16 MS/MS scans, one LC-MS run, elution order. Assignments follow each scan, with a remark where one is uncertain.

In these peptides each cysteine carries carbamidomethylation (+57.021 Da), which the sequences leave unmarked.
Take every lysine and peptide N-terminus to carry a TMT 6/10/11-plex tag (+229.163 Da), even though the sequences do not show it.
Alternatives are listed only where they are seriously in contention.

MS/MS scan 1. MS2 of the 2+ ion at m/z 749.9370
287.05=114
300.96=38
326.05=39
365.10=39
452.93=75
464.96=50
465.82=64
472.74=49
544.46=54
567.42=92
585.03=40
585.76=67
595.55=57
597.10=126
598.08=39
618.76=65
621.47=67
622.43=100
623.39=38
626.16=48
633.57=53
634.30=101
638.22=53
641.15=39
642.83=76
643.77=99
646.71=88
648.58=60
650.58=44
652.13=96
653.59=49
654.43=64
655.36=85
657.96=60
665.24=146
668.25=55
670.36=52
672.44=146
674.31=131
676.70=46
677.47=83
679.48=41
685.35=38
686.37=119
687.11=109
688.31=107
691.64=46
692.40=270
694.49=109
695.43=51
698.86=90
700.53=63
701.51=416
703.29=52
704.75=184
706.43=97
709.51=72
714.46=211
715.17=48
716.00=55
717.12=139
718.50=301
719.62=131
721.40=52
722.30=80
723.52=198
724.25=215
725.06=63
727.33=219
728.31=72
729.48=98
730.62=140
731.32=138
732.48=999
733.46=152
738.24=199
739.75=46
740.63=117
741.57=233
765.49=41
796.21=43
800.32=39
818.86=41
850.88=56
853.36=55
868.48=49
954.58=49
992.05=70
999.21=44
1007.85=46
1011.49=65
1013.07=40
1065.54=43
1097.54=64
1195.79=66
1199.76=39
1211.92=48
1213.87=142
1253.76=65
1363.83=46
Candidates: not identified

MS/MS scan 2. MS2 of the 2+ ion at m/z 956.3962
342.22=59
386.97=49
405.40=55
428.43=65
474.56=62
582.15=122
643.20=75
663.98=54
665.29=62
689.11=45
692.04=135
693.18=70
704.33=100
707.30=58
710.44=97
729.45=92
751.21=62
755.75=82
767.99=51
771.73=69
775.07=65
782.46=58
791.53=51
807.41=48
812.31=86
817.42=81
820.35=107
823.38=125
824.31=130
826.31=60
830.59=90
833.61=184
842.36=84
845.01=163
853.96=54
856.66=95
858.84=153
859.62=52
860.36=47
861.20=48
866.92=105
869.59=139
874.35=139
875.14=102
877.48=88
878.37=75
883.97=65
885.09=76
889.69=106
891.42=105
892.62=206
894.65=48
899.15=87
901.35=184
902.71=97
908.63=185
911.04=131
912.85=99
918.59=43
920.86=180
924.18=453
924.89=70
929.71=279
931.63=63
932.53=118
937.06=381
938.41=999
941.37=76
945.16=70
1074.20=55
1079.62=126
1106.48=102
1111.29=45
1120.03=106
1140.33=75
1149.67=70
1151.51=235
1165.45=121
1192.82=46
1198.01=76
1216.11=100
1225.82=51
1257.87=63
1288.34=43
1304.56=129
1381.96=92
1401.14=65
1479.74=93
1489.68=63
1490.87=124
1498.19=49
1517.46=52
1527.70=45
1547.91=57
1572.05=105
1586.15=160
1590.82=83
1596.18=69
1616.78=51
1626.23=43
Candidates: unknown

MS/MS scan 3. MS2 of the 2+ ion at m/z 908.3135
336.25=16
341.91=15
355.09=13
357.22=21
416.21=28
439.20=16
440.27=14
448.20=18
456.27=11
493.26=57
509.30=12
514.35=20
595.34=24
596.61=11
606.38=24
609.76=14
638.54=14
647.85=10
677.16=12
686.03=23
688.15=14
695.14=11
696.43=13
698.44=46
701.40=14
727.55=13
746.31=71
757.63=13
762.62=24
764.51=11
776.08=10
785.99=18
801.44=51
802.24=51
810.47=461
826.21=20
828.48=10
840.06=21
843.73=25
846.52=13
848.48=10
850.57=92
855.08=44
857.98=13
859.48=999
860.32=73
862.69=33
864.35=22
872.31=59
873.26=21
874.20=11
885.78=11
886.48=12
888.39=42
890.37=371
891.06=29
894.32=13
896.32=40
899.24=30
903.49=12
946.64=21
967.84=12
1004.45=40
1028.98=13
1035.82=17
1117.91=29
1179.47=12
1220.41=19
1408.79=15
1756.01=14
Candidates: unassigned

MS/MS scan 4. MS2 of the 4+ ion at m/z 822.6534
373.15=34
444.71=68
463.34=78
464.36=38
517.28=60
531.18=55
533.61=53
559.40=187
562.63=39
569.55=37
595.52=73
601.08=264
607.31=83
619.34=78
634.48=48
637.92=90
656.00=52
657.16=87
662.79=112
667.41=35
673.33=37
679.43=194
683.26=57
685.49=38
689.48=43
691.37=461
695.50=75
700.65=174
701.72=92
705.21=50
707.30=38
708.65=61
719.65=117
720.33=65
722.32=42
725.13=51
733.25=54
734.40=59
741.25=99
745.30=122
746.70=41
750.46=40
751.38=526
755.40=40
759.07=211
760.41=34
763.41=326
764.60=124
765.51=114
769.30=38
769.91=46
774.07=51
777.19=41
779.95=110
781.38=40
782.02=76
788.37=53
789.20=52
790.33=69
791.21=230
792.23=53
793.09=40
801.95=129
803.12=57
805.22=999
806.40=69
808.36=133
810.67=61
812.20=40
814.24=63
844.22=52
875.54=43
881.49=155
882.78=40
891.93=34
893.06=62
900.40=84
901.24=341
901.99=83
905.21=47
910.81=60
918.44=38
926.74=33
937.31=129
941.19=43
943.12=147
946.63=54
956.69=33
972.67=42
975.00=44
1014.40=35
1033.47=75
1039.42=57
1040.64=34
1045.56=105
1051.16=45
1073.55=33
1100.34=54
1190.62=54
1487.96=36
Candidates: no confident match

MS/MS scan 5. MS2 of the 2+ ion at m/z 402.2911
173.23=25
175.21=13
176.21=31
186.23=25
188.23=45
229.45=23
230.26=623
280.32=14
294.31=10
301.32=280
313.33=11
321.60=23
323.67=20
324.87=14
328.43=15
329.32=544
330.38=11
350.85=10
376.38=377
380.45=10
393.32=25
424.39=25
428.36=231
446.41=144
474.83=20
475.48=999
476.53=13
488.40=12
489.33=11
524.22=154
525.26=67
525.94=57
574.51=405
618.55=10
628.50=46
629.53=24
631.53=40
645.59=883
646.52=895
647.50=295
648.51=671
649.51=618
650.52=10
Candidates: unassigned

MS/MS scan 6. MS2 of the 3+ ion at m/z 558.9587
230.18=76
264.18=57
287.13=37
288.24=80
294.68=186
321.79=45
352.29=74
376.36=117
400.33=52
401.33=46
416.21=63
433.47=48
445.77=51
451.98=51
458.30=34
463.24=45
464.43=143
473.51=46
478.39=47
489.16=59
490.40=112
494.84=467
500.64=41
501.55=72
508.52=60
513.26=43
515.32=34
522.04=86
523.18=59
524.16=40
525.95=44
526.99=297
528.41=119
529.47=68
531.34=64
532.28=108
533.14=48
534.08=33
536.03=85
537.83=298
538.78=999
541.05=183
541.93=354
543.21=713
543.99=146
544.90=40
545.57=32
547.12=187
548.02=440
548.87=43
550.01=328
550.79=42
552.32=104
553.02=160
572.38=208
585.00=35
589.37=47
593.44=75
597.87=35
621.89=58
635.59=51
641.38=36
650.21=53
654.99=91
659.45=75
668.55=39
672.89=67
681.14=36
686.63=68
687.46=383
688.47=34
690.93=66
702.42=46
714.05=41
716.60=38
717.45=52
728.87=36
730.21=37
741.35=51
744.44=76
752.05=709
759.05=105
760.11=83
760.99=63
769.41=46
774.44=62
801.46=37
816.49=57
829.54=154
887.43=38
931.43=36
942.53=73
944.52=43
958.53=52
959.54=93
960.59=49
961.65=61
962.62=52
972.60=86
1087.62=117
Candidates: no reliable match

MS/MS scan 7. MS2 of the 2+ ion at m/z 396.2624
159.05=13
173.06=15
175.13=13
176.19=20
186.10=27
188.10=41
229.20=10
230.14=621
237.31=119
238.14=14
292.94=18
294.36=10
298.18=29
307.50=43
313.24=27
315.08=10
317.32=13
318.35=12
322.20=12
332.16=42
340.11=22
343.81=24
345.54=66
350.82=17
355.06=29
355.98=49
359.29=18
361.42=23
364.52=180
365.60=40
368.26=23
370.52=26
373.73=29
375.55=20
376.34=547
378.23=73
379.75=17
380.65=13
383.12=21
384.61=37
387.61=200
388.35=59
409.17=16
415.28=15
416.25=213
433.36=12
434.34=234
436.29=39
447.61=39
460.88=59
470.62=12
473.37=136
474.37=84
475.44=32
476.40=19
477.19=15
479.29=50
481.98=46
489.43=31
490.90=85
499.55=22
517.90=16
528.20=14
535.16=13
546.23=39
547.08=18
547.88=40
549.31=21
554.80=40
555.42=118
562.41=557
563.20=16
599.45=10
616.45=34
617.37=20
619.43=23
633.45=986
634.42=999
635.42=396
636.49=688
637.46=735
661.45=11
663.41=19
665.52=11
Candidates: no confident match

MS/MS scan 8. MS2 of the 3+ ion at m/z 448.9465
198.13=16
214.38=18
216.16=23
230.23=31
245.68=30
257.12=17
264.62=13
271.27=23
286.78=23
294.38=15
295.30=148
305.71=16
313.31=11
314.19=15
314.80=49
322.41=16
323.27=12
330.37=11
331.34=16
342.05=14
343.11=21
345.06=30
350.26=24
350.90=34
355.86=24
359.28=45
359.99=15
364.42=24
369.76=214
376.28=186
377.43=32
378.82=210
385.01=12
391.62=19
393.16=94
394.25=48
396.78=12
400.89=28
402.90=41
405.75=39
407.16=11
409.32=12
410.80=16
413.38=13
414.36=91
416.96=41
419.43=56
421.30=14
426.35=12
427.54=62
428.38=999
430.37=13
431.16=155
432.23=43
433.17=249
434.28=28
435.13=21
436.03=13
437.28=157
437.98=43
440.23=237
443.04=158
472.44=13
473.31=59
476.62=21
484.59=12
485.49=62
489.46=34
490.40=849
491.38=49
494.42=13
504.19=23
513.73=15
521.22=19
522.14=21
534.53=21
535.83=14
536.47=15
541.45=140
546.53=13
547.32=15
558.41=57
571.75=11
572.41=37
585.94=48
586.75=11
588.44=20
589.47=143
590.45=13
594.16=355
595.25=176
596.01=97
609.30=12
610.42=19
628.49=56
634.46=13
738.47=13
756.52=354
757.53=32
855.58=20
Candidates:
1. TPLSQVNK (probable)
Mods: only the fixed ones
Calculated mass: 1343.8178 Da
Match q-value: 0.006
Protein match: Citron Rho-interacting kinase (CIT, O14578)
Protein positions: 2013-2020
Order not shown by the fragments: T1-L3
Labelled peaks:
295.30	y3^2
314.80	b4^2
369.76	b5-18^2
376.28	y1
377.43	y1 iso1
378.82	b5^2
402.90	y5^2
428.38	b2 or b6^2
443.04	prec-18^3
490.40	y2
491.38	y2 iso1
541.45	b3
572.41	y3-17
589.47	y3
590.45	y3 iso1
628.49	b4
756.52	b5
757.53	b5 iso1

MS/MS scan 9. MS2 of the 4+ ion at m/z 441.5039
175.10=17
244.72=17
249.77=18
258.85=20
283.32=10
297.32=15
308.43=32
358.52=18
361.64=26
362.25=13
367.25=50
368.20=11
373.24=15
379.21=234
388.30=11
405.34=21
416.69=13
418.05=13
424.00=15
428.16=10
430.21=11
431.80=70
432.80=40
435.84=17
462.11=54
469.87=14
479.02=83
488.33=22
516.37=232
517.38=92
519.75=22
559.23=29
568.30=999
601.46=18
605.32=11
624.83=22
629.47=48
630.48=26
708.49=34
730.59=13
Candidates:
1. GTQIPDHFRPPLR (probable)
Mods: only the fixed ones
Calculated mass: 1761.9841 Da
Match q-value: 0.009
Protein match: Probable fibrosin-1 (FBRS, Q9HAH7)
Protein positions: 69-81
Order not shown by the fragments: G1-Q3, P5-D6, H7-R13
Labelled peaks:
308.43	y7^3
367.25	y3-18
368.20	y3-18 iso1
379.21	y9^3
462.11	y7^2
488.33	a3
516.37	b3
517.38	b3 iso1
568.30	y9^2
629.47	b4
630.48	b4 iso1
708.49	b5-18

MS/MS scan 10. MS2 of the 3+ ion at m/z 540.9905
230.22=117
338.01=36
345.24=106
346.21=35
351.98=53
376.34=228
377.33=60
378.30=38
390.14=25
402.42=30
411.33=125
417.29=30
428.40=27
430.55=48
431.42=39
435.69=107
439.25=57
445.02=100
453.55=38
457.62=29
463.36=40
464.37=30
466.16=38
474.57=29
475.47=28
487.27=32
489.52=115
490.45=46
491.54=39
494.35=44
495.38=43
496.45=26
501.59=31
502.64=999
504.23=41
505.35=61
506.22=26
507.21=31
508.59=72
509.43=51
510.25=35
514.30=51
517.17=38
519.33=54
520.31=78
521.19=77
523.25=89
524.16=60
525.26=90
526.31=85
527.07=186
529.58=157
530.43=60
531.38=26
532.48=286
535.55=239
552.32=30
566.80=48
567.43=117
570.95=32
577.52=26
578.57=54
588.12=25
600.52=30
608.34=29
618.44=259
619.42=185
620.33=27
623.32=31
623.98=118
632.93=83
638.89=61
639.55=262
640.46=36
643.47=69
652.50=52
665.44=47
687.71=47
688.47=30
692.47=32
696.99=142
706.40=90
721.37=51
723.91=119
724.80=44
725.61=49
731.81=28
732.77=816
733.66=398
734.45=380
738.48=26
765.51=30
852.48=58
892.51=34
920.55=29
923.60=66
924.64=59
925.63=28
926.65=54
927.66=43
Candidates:
1. DKWDELK (favoured)
Labelled peaks:
345.24	b1
376.34	y1
377.33	y1 iso1
445.02	b3^2
489.52	y2
490.45	y2 iso1
502.64	b4^2
618.44	y3

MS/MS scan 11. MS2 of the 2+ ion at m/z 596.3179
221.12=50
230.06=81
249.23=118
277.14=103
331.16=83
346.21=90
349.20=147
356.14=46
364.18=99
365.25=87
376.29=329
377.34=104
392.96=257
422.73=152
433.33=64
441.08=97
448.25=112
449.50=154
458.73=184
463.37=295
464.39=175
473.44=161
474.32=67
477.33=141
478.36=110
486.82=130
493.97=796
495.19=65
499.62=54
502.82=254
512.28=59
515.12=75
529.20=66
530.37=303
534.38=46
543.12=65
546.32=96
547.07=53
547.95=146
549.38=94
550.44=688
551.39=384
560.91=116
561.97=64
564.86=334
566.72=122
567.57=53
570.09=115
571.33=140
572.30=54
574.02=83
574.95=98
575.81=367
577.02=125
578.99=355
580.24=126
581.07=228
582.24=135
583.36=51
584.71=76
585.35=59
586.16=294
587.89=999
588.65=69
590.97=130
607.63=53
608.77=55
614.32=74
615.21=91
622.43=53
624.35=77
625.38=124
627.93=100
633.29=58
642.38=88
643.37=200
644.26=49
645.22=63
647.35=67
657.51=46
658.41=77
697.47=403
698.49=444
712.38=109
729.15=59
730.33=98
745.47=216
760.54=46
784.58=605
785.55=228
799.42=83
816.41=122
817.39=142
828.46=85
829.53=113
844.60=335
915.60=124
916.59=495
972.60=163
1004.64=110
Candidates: unassigned

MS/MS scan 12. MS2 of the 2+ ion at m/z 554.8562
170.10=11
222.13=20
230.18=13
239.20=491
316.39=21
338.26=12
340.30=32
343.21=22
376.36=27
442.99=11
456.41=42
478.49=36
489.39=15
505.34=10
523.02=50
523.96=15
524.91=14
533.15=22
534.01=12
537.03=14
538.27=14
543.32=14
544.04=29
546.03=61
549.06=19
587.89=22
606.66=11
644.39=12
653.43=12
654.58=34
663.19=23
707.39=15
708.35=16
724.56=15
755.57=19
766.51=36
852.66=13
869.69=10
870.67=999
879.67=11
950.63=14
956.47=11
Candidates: unidentified

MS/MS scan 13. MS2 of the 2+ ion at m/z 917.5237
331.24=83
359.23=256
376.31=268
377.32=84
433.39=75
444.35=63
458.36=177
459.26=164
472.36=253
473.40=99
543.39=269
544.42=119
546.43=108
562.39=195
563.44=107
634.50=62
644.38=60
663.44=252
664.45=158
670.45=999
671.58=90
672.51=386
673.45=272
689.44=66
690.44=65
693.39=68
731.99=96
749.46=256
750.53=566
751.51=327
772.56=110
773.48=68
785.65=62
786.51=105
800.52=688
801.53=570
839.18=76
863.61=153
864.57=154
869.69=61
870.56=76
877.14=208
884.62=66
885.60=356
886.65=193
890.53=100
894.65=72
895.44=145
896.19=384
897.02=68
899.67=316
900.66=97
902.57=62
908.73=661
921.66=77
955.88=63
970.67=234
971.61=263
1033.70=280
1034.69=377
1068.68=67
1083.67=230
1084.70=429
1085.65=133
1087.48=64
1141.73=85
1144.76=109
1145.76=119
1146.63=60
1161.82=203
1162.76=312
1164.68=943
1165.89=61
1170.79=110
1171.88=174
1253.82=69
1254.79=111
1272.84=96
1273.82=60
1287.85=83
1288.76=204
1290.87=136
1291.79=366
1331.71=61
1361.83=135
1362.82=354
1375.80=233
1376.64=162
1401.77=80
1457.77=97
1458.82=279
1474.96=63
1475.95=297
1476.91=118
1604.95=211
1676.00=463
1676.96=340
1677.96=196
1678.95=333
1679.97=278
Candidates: no reliable match

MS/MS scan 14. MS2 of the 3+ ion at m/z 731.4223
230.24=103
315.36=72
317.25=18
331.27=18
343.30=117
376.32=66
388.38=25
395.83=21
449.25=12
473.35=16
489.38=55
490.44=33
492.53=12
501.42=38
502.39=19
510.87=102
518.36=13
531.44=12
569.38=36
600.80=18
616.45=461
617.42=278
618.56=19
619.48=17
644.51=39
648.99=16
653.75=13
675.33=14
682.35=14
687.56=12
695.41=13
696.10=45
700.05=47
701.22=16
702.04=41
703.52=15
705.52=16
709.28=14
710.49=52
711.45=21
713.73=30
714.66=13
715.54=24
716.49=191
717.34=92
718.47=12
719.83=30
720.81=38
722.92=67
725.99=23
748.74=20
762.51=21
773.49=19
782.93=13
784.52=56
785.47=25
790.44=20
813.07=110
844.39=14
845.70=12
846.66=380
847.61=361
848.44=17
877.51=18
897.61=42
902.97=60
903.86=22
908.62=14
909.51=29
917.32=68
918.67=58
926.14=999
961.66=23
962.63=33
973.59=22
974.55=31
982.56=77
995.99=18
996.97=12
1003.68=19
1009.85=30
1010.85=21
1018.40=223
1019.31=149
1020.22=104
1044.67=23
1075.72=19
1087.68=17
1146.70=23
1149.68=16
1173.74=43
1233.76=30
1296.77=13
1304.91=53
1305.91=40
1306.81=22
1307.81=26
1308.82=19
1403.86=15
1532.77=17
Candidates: unknown

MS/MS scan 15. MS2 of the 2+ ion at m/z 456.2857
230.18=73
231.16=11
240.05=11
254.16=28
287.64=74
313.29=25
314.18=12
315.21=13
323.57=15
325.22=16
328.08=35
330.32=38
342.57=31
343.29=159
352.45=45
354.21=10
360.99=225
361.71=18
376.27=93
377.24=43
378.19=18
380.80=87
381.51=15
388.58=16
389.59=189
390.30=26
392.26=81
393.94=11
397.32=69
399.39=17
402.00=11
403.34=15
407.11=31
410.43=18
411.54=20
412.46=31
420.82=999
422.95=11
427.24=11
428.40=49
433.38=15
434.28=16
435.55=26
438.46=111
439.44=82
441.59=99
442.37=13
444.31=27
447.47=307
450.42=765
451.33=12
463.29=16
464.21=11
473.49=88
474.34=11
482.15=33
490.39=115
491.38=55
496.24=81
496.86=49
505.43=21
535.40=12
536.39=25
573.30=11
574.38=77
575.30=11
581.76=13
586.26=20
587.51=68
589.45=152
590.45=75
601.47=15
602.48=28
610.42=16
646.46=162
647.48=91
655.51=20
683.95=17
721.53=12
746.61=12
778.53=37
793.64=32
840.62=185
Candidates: no confident match

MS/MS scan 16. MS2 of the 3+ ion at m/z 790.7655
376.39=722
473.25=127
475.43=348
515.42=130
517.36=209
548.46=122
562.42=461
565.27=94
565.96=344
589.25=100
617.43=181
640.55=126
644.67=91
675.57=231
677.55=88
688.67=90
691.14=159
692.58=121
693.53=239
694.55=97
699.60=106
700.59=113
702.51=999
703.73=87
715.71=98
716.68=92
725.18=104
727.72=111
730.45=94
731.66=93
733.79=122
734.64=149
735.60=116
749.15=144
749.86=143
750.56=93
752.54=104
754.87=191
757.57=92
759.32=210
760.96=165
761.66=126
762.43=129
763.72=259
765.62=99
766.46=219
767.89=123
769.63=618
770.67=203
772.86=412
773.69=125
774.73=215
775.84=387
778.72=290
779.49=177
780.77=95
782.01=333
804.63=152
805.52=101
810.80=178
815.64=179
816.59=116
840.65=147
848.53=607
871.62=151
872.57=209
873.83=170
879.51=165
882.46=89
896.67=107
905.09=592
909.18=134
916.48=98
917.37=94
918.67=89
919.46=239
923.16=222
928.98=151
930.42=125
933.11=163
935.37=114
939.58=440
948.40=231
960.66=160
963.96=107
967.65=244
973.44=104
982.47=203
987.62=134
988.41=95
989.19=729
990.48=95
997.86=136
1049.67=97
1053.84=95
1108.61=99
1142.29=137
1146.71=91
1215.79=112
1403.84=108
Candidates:
1. SVTPLLM[Oxidation]ACNAYELSVK (probable)
Mods: oxidation on M7
Calculated mass: 2369.2740 Da
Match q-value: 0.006
Protein match: SURP and G-patch domain-containing protein 2 (SUGP2, Q8IX01)
Protein positions: 439-455
Order not shown by the fragments: S1-T3, P4-L6, A8-A11
Labelled peaks:
376.39	y1
475.43	y2
517.36	b3
562.42	y3
675.57	y4
692.58	y10^2
702.51	b11^2
804.63	y5
805.52	y5 iso1
840.65	b6
848.53	b13^2
905.09	b14^2
939.58	b15-18^2
967.65	y6
987.62	b7
989.19	b16-18^2
1403.84	b11

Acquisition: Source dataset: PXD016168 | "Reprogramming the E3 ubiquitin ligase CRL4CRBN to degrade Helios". Origin (species): Homo sapiens. Sample details: run type: fraction series; strain: Jurkat; material: cells; health: T-cell acute lymphoblastic leukemia cell line; time: 4 hours; tmt channels: vehicle (DMSO) x3, ALV1 1 µM, ALV2 1 µM; fraction: 18. Digest: trypsin. Fragmentation: CID; instrument: Orbitrap Fusion Lumos. The fragment scans are low resolution (about ±0.5 m/z).